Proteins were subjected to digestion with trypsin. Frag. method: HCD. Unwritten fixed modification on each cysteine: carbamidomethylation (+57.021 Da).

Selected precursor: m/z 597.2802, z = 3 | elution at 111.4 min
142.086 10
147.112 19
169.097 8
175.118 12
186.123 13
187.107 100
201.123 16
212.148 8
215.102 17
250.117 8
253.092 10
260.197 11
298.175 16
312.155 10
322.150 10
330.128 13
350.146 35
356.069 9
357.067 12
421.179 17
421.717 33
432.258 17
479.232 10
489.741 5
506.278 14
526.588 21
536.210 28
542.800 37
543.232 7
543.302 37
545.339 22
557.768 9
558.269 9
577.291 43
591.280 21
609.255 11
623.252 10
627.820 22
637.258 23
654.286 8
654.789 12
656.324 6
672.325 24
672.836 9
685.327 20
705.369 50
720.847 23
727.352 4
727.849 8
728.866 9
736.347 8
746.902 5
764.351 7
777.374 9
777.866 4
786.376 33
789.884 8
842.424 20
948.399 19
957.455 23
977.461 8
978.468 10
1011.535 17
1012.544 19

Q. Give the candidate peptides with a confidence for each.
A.
1) (pyro)-QTHADTPVDHCLSGIR: 99%

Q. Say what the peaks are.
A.
175.118: y1
187.107: int VD-CO
201.123: int LS
215.102: int VD
253.092: int DH
298.175: int TPV
312.155: int PVD
322.150: a3
350.146: b3
421.179: b4
421.717: y7++
432.258: y4
479.232: y8++
526.588: y14+++
536.210: b5
543.232: b10++
545.339: y5
577.291: y10++
591.280: precursor-H2O+++
623.252: b11++
627.820: y11++
637.258: b6
685.327: y12++
705.369: y6
720.847: y13++
842.424: y7
948.399: b9
957.455: y8